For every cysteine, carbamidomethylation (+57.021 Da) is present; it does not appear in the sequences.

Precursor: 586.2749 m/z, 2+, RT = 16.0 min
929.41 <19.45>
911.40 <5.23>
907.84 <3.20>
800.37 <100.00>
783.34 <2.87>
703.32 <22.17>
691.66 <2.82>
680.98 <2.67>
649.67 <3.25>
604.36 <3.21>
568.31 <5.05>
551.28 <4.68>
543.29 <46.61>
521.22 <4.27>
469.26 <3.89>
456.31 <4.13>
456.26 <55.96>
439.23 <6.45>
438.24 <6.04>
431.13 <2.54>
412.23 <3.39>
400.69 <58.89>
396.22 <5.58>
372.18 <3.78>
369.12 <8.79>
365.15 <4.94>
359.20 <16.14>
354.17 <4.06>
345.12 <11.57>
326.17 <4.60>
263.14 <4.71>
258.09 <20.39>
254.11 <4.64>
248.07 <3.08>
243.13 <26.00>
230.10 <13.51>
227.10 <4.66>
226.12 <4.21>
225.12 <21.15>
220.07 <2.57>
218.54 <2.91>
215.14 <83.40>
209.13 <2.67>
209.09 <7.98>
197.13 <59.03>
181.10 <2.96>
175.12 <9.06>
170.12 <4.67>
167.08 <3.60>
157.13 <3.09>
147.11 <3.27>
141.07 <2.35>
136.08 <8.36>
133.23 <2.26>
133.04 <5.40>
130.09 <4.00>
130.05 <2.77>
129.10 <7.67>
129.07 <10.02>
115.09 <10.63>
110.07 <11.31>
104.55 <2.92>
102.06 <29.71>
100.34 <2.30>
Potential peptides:
* EIEPCSPPSR (prob. 99%)
Calculated mass: 1170.5339 Da | Error: +1.1 ppm | Cleavages seen: 7 of 9 | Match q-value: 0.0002 | Order taken from the database: E1-I2, P8-S9
Assigned peaks:
929.41 <19.45> (y8+)
911.40 <5.23> (y8-H2O+)
907.84 <3.20> (?)
800.37 <100.00> (y7+)
783.34 <2.87> (y7-NH3+)
703.32 <22.17> (y6+)
691.66 <2.82> (?)
680.98 <2.67> (?)
649.67 <3.25> (?)
604.36 <3.21> (?)
568.31 <5.05> (?)
551.28 <4.68> (?)
543.29 <46.61> (y5+)
521.22 <4.27> (?)
469.26 <3.89> (?)
456.31 <4.13> (?)
456.26 <55.96> (y4+)
439.23 <6.45> (y4-NH3+)
438.24 <6.04> (y4-H2O+)
431.13 <2.54> (?)
412.23 <3.39> (?)
400.69 <58.89> (y7++)
396.22 <5.58> (?)
372.18 <3.78> (b3+)
369.12 <8.79> (?)
365.15 <4.94> (?)
359.20 <16.14> (y3+)
354.17 <4.06> (?)
345.12 <11.57> (internal PCS)
326.17 <4.60> (?)
263.14 <4.71> (y5-H2O++)
258.09 <20.39> (internal PC)
254.11 <4.64> (?)
248.07 <3.08> (internal CS)
243.13 <26.00> (b2+)
230.10 <13.51> (internal PC-CO)
227.10 <4.66> (internal EP)
226.12 <4.21> (?)
225.12 <21.15> (b2-H2O+)
220.07 <2.57> (internal CS-CO)
218.54 <2.91> (?)
215.14 <83.40> (a2+)
209.13 <2.67> (?)
209.09 <7.98> (internal EP-H2O)
197.13 <59.03> (?)
181.10 <2.96> (?)
175.12 <9.06> (y1+)
170.12 <4.67> (?)
167.08 <3.60> (?)
157.13 <3.09> (?)
147.11 <3.27> (?)
141.07 <2.35> (?)
136.08 <8.36> (?)
133.23 <2.26> (?)
133.04 <5.40> (C(cam) immonium)
130.09 <4.00> (?)
130.05 <2.77> (?)
129.10 <7.67> (?)
129.07 <10.02> (?)
115.09 <10.63> (?)
110.07 <11.31> (?)
104.55 <2.92> (?)
102.06 <29.71> (a1+)
100.34 <2.30> (?)

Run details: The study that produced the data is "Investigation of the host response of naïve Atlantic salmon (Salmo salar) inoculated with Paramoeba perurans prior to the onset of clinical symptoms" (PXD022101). In terms of species, the sample is from Salmo salar. Sample details: material: blood serum. Cleaved with trypsin. Instrument: Q Exactive, HCD.